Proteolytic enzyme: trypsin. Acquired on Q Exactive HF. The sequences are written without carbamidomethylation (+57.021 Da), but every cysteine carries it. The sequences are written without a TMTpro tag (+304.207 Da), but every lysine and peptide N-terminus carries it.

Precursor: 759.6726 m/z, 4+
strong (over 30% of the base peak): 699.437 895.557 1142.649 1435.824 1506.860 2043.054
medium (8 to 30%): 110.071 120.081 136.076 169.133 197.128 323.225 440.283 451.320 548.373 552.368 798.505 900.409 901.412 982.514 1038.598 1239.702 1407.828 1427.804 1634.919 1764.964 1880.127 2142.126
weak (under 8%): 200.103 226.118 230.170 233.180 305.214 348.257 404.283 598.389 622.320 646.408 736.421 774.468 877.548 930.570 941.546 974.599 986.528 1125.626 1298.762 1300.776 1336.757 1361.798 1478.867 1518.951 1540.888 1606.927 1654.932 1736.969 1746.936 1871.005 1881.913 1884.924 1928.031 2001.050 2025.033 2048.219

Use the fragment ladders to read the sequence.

The 4+ precursor ion, m/z 759.6726, has neutral mass 3034.661 Da.

y series, reading in from the C-terminus, initial value water plus a proton (19.018):
y1 451.320: +432.302 = K(+304.21)
y2 552.368: +101.048 = T
y3 699.437: +147.069 = F
y4 798.505: +99.068 = V
y5 895.557: +97.052 = P
Step from the final y ion to the whole peptide (MH+): 2140.11 = an unread stretch

Start at 1.007 (a proton) and follow the b series from the N-terminus:
b1 404.283: +403.276 = V with the terminal +304.21
b3 646.408: +242.125 = a gap that could be E + L/I
b4 774.468: +128.060 = Q
b5 930.570: +156.102 = R
b7 1142.649: +212.079 = a gap that could be D + P
b8 1239.702: +97.053 = P
b9 1336.757: +97.055 = P
b10 1435.824: +99.067 = V
b11 1506.860: +71.036 = A
b12 1634.919: +128.059 = Q

Across the two ladders, b 1634.919 to the complement of y 895.557: 506.20 = an unread stretch

So far the sequence reads V[242.125]QR[212.079]PPVAQ[506.20]PVFTK, with masses in place of the unread parts.

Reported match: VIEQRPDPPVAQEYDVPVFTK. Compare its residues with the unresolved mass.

242.125 = IE (calculated 242.127)
212.079 = PD (calculated 212.080)
506.20 = EYDV (calculated 506.201)
Its calculated mass is 3034.662 Da, and the precursor gives 3034.661.

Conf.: 0.99
Peak identities: 451.320 [y1 +K]; 552.368 [y2 +T]; 699.437 [y3 +F]; 798.505 [y4 +V]; 895.557 [y5 +P]; 404.283 [b1 +V]; 646.408 [b3 +IE]; 774.468 [b4 +Q]; 930.570 [b5 +R]; 1142.649 [b7 +PD]; 1239.702 [b8 +P]; 1336.757 [b9 +P]; 1435.824 [b10 +V]; 1506.860 [b11 +A]; 1634.919 [b12 +Q]; 877.548 [y5-18]; 1125.626 [b7-17]; 1746.936 [b13-17]; 2025.033 [b15-17]; 1407.828 [a10]; 1478.867 [a11]; 1606.927 [a12]; 169.133 [int PV-28]; 197.128 [int PV]; 200.103 [int AQ]; 622.320 [int PPVAQE]; 120.081 [immonium F]; 136.076 [immonium Y]; 305.214 [cleaved tag]